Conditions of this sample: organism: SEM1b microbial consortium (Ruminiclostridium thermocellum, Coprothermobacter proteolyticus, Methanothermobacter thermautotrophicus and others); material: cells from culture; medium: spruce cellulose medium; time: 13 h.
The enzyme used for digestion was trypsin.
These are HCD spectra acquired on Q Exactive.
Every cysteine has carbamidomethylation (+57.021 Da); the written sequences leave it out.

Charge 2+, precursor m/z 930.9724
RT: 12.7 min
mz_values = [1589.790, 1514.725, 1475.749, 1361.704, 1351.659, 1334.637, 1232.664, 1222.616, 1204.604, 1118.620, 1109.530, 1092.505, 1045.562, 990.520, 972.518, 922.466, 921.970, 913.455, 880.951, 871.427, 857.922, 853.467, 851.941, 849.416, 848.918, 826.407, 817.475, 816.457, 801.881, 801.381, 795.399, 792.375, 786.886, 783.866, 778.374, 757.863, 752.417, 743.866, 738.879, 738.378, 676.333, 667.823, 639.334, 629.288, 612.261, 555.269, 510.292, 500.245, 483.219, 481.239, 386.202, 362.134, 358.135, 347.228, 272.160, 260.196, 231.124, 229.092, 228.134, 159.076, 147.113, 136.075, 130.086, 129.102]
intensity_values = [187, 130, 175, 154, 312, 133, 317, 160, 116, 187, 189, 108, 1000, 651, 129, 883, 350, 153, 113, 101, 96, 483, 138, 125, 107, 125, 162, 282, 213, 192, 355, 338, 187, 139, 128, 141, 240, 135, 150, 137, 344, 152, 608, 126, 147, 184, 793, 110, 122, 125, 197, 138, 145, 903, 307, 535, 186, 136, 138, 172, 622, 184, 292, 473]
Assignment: TGINNENKHTIEYSLK, almost certain, 99%
Modified residues: none
Theoretical neutral mass: 1859.9377 Da
Share of listed intensity explained: 85%
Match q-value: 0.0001
Species: Acetivibrio thermocellus
Order not shown by the fragments: T1-G2
Interpreted peaks: 129.102: y1-H2O; 130.086: y1-NH3; 136.075: imm(Y); 147.113: y1; 159.076: b2; 228.134: int(IN); 229.092: int(NN); 260.196: y2; 272.160: b3; 347.228: y3; 358.135: int(NNE); 386.202: b4; 481.239: int(HTIE); 483.219: b5-NH3; 500.245: b5; 510.292: y4; 555.269: b10++; 612.261: b6-NH3; 629.288: b6; 639.334: y5; 667.823: b12-NH3++; 676.333: b12++; 738.378: y12++; 738.879: y12++ M+1; 752.417: y6; 757.863: b13++; 786.886: y13-NH3++; 792.375: b14-H2O++; 795.399: y13++; 801.381: b14++; 801.881: b14++ M+1; 848.918: b15-H2O++; 849.416: b15-NH3++; 851.941: y14++; 853.467: y7; 857.922: b15++; 871.427: b8; 921.970: parent-H2O++; 922.466: parent-NH3++; 972.518: y8-H2O; 990.520: y8; 1092.505: b10-NH3; 1109.530: b10; 1118.620: y9; 1204.604: b11-H2O; 1222.616: b11; 1232.664: y10; 1334.637: b12-NH3; 1351.659: b12; 1361.704: y11; 1475.749: y12; 1514.725: b13; 1589.790: y13